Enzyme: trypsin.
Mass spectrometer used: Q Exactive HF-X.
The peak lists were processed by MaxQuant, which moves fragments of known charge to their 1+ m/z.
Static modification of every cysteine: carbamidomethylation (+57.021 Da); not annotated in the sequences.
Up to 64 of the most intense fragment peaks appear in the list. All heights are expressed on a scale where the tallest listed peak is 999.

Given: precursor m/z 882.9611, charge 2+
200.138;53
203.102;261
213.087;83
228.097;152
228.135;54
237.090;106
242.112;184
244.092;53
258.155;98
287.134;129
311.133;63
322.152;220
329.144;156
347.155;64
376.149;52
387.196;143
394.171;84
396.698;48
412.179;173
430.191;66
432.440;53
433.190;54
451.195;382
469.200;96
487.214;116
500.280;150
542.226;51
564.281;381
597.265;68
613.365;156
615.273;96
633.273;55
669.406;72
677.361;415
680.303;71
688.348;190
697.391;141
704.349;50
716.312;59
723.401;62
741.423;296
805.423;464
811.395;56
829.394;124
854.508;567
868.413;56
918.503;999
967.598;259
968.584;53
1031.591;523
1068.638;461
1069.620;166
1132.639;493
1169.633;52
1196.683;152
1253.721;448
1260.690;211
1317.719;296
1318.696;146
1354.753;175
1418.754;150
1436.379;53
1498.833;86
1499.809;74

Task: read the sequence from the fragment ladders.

Since the precursor at m/z 882.9611 has charge 2+, its neutral mass is 1763.908 Da.

We read the y series from the C-terminus, starting from water plus a proton (19.018):
y2 322.152: +303.134 = a mass that would fit M(+15.99) + R
y3 451.195: +129.043 = E
y4 564.281: +113.086 = L/I
y5 677.361: +113.080 = L/I
y6 805.423: +128.062 = Q
y7 918.503: +113.080 = L/I
y8 1031.591: +113.088 = L/I
y9 1132.639: +101.048 = T
y10 1260.690: +128.051 = Q
y11 1317.719: +57.029 = G
y12 1418.754: +101.035 = T
Going from the last y ion to the whole peptide (MH+): 346.16 = an open gap

The b series goes from the N-terminus, and its starting value is a proton (1.007):
b2 203.102: +202.095 = a mass that would fit A + M, or T + T
b4 347.155: +144.053 = a mass that would fit G + S
b? 633.273: +286.118 = an open gap

Sequence with mass gaps: (202.095 Da)(144.053 Da)TGQTLLQLLE(303.134 Da). Each L may be isoleucine.

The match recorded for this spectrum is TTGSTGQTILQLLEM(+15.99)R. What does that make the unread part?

TT weighs 202.095, for the gap of 202.095.
GS weighs 144.053, for the gap of 144.053.
M(+15.99)R weighs 303.137, for the gap of 303.134.
Calculated mass 1763.909 Da; observed 1763.908 Da.

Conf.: very strong, 99%
Assignments:
| m/z | ion |
|---|---|
| 203.102 | b2 |
| 242.112 | b3-H2O |
| 258.155 | y2-CH4SO |
| 287.134 | internal-TGQ |
| 322.152 | y2 |
| 329.144 | b4-H2O |
| 347.155 | b4 |
| 387.196 | y3-CH4SO |
| 430.191 | b5-H2O |
| 433.190 | y3-H2O |
| 451.195 | y3 |
| 487.214 | b6-H2O |
| 500.280 | y4-CH4SO |
| 564.281 | y4 |
| 613.365 | y5-CH4SO |
| 615.273 | b7-H2O |
| 633.273 | b7 |
| 677.361 | y5 |
| 716.312 | b8-H2O |
| 741.423 | y6-CH4SO |
| 805.423 | y6 |
| 829.394 | b9-H2O |
| 854.508 | y7-CH4SO |
| 918.503 | y7 |
| 1031.591 | y8 |
| 1068.638 | y9-CH4SO |
| 1132.639 | y9 |
| 1253.721 | y11-CH4SO |
| 1260.690 | y10 |
| 1317.719 | y11 |
| 1418.754 | y12 |